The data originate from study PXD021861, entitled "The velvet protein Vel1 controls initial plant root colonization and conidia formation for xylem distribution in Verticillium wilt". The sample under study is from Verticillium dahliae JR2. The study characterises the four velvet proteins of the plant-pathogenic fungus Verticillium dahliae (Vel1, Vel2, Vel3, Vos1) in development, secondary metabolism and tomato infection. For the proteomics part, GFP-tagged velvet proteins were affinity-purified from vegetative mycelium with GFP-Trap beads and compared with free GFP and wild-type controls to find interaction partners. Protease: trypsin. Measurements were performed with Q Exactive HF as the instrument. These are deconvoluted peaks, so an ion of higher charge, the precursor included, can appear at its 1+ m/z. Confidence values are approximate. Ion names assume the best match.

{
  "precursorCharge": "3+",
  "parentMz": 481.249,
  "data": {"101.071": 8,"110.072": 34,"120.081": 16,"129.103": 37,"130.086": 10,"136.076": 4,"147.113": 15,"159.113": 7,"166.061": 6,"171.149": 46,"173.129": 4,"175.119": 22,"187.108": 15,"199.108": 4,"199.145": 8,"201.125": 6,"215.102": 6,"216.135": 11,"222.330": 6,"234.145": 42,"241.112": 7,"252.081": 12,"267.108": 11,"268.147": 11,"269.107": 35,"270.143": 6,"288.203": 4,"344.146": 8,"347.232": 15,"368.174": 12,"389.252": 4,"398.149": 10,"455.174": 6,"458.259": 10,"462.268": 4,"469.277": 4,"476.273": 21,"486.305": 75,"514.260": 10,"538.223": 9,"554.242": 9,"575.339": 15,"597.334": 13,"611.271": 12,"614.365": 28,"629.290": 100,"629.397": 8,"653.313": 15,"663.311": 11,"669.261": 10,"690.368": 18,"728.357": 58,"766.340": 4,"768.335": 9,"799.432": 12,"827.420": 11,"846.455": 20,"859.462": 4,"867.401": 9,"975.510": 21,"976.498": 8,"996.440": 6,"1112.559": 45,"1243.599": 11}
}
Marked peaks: 171.15 = a2; 1112.56 = y10; 234.15 = y2; 129.10 = y1-H2O; 110.07 = imm(H); 975.51 = y9; 476.27 = y4; 846.46 = y8; 690.37 = y6; 147.11 = y1; 653.31 = b6; 575.34 = y5; 347.23 = y3; 368.17 = int VMH; 216.14 = y2-H2O; 1243.60 = y11; 398.15 = int MHE; 130.09 = y1-NH3; 458.26 = y4-H2O; 867.40 = b8; 344.15 = int DVE; 199.15 = b2; 455.17 = int MHEG
Matches:
  VVMHEGVDVEISK (near certain)
Modified residues: none | Formula: C62H104N16O21S | Backbone bonds with an ion: 11 of 12 | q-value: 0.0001 | Source protein: Large ribosomal subunit protein uL6 alpha-beta domain-containing protein (BJF96_g2285, A0A2J8ETP8) | Location: 128-140 | Species: Verticillium dahliae | Precursor neutral mass: 1440.725 Da | Order taken from the database: none